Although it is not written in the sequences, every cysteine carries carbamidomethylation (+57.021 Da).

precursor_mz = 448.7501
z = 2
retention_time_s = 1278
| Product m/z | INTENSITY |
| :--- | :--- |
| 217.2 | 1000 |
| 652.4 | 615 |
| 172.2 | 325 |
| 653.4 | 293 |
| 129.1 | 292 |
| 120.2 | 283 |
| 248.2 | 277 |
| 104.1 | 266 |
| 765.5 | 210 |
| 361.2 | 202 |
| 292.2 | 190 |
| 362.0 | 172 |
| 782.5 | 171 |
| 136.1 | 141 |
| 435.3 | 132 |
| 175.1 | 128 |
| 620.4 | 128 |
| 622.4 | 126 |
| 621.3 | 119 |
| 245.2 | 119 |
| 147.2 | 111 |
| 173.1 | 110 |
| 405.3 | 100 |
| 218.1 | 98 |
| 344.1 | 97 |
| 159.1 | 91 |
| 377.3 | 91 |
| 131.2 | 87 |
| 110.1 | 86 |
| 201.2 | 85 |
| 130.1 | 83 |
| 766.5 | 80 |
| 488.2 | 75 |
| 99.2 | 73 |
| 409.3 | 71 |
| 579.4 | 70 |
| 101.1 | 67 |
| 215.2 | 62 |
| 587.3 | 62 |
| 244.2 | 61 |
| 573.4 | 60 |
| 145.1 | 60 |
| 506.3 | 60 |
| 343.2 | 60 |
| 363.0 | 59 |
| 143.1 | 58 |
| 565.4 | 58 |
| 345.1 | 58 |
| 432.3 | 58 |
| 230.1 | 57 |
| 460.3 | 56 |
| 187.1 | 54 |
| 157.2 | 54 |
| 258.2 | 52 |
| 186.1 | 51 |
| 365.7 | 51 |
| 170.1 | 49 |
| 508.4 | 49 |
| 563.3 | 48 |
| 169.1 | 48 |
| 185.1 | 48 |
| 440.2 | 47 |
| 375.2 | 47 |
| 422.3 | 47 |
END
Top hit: MISGFITK
Certainty: 0.99
Modifications: none
Molecular formula: C41H69N9O11S
Error: +2.1 ppm
Explained intensity: 45%
Cleavages seen: 7 of 7
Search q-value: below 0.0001
Annotated peaks: immonium F = 120.2; y1-H2O = 129.1; y1 = 147.2; a2 = 217.2; y2-H2O = 230.1; b2 = 245.2; y2 = 248.2; y3 = 361.2; y4 = 508.4; y5 = 565.4; y6 = 652.4; y6 13C = 653.4; y7 = 765.5; y7 13C = 766.5

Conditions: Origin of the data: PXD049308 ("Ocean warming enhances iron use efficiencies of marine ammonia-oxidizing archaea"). The specimen is from Nitrosopumilus maritimus SCM1. Sample conditions: strain: SCM1; material: whole cells; medium: trace metal clean medium with 1 mM ammonia. Cleavage enzyme: trypsin. These spectra were measured on Orbitrap Fusion. The fragment scans are low resolution (about ±0.5 m/z).